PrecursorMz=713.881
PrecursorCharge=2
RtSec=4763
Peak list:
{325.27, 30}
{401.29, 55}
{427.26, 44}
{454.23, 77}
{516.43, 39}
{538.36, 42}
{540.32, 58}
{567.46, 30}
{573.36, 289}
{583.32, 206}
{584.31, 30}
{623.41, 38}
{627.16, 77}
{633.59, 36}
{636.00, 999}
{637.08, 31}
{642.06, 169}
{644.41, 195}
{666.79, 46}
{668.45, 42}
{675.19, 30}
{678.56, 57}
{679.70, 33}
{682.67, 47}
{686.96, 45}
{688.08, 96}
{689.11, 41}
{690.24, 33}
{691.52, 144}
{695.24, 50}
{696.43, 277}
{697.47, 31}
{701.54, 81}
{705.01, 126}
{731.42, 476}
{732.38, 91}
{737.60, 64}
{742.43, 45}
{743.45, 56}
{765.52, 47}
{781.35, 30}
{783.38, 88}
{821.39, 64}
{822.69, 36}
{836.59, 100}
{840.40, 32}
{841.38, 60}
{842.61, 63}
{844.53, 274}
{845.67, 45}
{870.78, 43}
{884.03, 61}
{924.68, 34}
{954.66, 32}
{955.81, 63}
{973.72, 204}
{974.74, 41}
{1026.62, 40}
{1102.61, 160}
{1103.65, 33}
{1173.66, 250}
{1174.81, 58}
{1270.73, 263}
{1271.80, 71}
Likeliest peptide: (cam)-VPAEEISAGDIIR - good
Molecular formula: C61H103N17O22; Calculated mass: 1425.7464 Da; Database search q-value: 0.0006; From protein: Uncharacterized protein (NWMN_1528, A0A0H3K8V5); Location: 69-81; Taxon: Staphylococcus aureus; Observed mass: 1425.747 Da; Residues the ladder does not order: I11-R13
Peak assignments:
b3+ 325.27
y3+ 401.29
b4+ 454.23
y4+ 516.43
y5+ 573.36
b5+ 583.32
b5+ M+1 584.31
y12++ 636.00
y6+ 644.41
a6+ 668.45
b6+ 696.43
b6+ M+1 697.47
precursor-H2O++ 705.01
y7+ 731.42
y7+ M+1 732.38
b7+ 783.38
b8-H2O+ 836.59
y8+ 844.53
y8+ M+1 845.67
y9+ 973.72
y9+ M+1 974.74
b10+ 1026.62
y10+ 1102.61
y10+ M+1 1103.65
y11+ 1173.66
y11+ M+1 1174.81
y12+ 1270.73
y12+ M+1 1271.80

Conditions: Sample species: Staphylococcus aureus subsp. aureus str. Newman. Experimental condition: strain: Newman; material: cells; medium: chemically defined medium without methionine; treatment: methionine addition after methionine deprivation; dose: 10 mM methionine; time: 240 min after methionine addition; method: Orbitrap Elite, label-free. The protease here was trypsin. Fragmentation type: CID. Fragment tolerance: 0.5 m/z.